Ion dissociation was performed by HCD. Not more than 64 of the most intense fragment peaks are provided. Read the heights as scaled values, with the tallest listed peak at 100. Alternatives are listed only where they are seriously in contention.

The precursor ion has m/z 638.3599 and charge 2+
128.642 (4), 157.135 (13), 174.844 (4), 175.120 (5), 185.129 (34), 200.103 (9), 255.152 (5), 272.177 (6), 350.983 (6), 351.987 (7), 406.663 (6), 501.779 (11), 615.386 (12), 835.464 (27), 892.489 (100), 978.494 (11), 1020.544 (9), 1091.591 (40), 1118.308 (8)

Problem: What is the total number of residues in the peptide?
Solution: It contains 12 residues.

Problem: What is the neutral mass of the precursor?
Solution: Evaluating 2 × (m/z − 1.00728) gives 1274.705 Da.

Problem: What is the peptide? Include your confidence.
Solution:
#1 LAAQGGYLDVIR, probability 99%

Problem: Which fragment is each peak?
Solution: 157.135 -> a2, 175.120 -> y1, 185.129 -> b2, 200.103 -> AQ internal, 501.779 -> y9-H2O^2, 615.386 -> y5, 835.464 -> y7, 892.489 -> y8, 1020.544 -> y9, 1091.591 -> y10

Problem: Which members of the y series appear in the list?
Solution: y1, y5, y7, y8, y9 and y10.

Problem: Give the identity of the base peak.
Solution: That peak, m/z 892.489, is y8: the last 8 residues (GGYLDVIR), charge 1+.

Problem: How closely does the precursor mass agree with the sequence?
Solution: The theoretical m/z is 638.3564, which gives an error of +5.5 ppm.